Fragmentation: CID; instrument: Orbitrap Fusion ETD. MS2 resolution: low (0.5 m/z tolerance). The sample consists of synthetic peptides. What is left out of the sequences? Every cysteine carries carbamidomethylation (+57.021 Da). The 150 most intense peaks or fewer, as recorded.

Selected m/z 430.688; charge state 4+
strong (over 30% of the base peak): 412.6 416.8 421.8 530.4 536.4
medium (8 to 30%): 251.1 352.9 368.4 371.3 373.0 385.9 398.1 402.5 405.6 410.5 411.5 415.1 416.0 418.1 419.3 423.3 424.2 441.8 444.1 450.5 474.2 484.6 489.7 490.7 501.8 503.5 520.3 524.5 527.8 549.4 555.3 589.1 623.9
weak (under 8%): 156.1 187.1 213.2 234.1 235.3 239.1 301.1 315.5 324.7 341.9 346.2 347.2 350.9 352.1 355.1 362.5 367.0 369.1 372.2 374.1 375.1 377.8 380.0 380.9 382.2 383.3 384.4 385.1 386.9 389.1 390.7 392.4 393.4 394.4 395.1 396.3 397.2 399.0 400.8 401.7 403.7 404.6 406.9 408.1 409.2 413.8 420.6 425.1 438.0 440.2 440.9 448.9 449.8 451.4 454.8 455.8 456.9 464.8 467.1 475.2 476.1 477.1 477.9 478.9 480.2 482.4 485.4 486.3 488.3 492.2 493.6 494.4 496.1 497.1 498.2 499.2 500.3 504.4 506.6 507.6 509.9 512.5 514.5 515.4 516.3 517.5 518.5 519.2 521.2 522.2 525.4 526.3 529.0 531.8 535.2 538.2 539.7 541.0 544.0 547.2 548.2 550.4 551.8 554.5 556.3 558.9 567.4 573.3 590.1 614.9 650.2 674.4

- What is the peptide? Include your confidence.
  IHTGEKPHACDTCGH
Estimated probability: 99%
Could also be: nothing close

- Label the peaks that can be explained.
  y1	156.1
b2	251.1
y3	373.0
y3 13C	374.1
b4	409.2
y4	474.2
y4 13C	475.2
y13+++	490.7
b5-H2O	520.3
y9++	527.8
y14+++	536.4
b5	538.2
y5	589.1
y5 13C	590.1
b11++	623.9

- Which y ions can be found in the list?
  y1, y3, y4, y5, y9, y13 and y14.